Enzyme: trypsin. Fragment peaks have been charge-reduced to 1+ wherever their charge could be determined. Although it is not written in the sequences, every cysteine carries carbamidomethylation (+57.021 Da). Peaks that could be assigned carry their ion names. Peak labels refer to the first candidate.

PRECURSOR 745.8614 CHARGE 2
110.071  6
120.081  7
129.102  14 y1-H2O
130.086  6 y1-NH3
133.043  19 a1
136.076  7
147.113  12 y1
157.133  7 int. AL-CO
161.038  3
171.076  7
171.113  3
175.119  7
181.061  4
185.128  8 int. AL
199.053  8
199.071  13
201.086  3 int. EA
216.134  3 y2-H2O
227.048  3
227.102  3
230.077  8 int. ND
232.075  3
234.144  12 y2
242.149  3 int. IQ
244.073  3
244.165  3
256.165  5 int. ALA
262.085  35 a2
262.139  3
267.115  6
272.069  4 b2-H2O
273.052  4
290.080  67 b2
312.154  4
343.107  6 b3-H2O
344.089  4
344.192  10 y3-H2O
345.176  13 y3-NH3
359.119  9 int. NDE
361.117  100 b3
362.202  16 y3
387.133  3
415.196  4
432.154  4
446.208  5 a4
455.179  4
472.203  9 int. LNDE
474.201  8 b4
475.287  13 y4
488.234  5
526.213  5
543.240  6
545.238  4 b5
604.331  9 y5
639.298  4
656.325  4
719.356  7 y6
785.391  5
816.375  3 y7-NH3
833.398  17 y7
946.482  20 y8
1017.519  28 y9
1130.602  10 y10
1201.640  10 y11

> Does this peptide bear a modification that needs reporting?
No, none.

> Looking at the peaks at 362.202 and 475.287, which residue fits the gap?
Here the gap is 113.085, a match for leucine or isoleucine (L/I) with its residue mass of 113.084.

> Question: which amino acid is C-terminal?
That is lysine (K).

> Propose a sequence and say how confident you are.
CEALALNDEIQSK (near certain)

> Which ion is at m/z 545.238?
The ion b5 gives the peak at m/z 545.238; it corresponds to the first 5 residues (CEALA), charge 1+.

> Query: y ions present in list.
y1, y2, y3, y4, y5, y6, y7, y8, y9, y10 and y11.

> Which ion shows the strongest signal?
Peak m/z 361.117 -> b3: the first 3 residues (CEA), charge 1+.